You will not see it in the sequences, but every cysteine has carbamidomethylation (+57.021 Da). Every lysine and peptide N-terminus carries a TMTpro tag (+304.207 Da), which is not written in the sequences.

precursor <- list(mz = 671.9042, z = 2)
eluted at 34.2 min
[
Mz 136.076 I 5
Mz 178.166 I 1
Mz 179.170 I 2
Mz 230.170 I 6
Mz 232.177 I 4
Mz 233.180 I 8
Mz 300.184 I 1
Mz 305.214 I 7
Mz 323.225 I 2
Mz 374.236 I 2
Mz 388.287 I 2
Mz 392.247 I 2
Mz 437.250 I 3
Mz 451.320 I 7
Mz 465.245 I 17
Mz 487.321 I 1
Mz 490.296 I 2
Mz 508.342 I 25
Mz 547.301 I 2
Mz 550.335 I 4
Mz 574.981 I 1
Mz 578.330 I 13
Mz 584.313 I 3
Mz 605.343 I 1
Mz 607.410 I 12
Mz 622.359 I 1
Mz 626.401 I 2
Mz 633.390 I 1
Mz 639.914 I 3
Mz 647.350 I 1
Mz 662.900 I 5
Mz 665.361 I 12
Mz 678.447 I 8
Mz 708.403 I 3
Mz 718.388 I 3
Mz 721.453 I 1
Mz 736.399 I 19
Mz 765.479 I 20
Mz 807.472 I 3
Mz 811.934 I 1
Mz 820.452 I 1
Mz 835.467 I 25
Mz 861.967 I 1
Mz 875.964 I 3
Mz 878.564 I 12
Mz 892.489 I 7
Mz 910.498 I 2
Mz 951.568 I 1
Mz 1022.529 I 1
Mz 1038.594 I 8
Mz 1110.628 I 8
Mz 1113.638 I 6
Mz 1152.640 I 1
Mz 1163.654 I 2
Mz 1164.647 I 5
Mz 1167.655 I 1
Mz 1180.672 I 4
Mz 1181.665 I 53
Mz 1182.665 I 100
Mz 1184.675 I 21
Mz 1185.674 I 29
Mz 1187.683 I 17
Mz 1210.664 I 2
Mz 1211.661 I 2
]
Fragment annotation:
m/z 451.320: y(1)
m/z 508.342: y(2)
m/z 678.447: y(4)
m/z 765.479: y(5)
m/z 951.568: y(6)
m/z 392.247: b(1)
m/z 578.330: b(2)
m/z 665.361: b(3)
m/z 835.467: b(5)
m/z 892.489: b(6)
m/z 374.236: y(5)-H2O++
m/z 647.350: b(3)-H2O
m/z 550.335: a(2)
m/z 807.472: a(5)
m/z 662.900: parent-H2O++
m/z 305.214: cleaved tag
Proposed peptide: SWSLGGK
Match confidence: 95%
Alternatives: none in contention
Modifications: only the fixed ones; Theoretical neutral mass: 1341.7902 Da; Error: +2.7 ppm; Intensity explained: 27%; Protein: Coiled-coil domain-containing protein 62 (Ccdc62, E9PVD1); Protein positions: 451-457; Taxon: Mus musculus; Residues whose order the peaks leave open: L4-G5

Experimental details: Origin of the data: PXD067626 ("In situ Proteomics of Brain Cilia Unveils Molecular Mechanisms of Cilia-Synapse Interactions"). Species: Mus musculus. The sample: extract: streptavidin-enriched biotinylated proteins; fraction: fraction 9. Protein cleavage by trypsin. Fragmentation was carried out by HCD.